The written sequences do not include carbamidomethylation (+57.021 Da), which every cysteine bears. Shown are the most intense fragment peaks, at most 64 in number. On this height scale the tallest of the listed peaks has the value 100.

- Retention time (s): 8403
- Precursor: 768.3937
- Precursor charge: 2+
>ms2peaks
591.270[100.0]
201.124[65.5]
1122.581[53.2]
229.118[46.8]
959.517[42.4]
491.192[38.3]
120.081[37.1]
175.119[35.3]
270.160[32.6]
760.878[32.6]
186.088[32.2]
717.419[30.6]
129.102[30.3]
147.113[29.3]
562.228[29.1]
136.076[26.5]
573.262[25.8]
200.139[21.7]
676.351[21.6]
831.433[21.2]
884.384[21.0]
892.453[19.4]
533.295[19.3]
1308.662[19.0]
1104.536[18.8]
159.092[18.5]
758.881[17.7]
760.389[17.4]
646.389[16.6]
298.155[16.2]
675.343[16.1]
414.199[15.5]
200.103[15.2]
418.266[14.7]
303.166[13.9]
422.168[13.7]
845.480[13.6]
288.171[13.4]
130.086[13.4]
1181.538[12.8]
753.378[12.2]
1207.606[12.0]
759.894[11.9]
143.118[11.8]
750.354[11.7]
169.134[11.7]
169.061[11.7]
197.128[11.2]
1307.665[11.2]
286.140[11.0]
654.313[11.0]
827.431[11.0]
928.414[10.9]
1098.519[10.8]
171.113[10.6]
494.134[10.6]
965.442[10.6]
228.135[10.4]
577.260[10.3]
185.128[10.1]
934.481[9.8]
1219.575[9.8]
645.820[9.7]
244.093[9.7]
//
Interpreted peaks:
y1 +K: 147.11
y4 +ATV: 418.27
y5 +D: 533.30
y7 +AL: 717.42
y8 +Q: 845.48
y9 +N: 959.52
y10 +Y: 1122.58
y12 +GQ: 1307.67
b2 +DL: 229.12
b3 +G: 286.14
b4 +Q: 414.20
b5 +Y: 577.26
y1-H2O: 129.10
y1-NH3: 130.09
y12-NH3^2: 645.82
a2: 201.12
immonium Y: 136.08
Best hit: DLGQYNQALDATVK (99%)
Modified residues: none
Chemical formula: C66H106N18O24
Theoretical neutral mass: 1534.7627 Da
Error: +6.6 ppm
Bond coverage: 9 of 13
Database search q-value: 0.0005
Observed mass: 1534.773 Da
Stretches of unproven order: D1-L2, A8-L9, A11-V13

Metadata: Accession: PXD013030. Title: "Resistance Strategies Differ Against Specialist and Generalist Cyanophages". The sample: organism: Synechococcus; treatment: cyanophage infection. Enzyme used for proteolysis: trypsin. Run on Q Exactive, fragmented with HCD.